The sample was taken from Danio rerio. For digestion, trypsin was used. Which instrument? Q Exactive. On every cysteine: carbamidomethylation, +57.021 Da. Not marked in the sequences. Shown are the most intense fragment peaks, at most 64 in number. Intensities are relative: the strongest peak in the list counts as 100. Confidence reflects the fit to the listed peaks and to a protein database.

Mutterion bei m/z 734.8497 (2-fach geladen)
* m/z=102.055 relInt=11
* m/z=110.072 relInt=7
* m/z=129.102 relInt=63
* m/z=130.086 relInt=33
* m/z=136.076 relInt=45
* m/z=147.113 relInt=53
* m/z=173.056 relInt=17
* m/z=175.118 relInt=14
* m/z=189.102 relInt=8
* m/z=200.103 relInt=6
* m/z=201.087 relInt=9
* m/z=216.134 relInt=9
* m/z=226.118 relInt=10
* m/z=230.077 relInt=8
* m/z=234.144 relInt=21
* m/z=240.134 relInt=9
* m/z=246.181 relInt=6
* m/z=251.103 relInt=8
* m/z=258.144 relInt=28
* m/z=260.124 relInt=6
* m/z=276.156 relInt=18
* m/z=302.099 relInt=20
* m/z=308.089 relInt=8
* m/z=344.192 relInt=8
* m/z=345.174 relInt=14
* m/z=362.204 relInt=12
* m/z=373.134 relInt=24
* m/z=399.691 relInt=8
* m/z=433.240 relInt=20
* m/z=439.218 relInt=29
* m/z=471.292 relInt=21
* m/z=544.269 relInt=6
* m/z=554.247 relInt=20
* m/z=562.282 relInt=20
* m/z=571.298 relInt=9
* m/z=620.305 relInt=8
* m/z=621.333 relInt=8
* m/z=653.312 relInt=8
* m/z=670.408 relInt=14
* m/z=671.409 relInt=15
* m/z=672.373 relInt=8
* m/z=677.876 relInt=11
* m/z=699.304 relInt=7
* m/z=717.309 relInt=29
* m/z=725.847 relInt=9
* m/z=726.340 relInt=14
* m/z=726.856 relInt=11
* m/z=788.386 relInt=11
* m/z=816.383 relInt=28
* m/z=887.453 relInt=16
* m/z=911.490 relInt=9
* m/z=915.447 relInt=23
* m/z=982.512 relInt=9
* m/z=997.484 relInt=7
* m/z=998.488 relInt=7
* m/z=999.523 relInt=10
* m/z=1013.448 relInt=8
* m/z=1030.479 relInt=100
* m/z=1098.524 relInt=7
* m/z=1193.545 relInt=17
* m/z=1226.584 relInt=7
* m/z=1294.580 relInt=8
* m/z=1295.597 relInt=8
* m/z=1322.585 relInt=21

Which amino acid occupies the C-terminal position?
Lysine (K).

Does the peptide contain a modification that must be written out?
No, none to report.

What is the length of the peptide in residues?
Number of residues: 12.

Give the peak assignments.
102.055,immonium E
129.102,y(1)-H2O
130.086,y(1)-NH3
136.076,immonium Y
147.113,y(1)
258.144,y(2)-H2O
276.156,y(2)
399.691,b(7)-H2O^2
439.218,y(3)
554.247,y(4)
653.312,y(5)
699.304,b(6)-H2O
717.309,b(6)
725.847,prec-H2O^2
726.340,prec-NH3^2
788.386,a(7)
816.383,b(7)
887.453,a(8)
915.447,b(8)
1013.448,b(9)-NH3
1030.479,b(9)
1193.545,b(10)
1294.580,y(11)-H2O
1322.585,b(11)

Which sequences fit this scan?
REEQSSVVDYEK
P(correct): 99%

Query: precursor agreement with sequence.
The calculated m/z comes out at 734.8494, for an error of +0.5 ppm.

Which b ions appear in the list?
b6, b7, b8, b9, b10 and b11.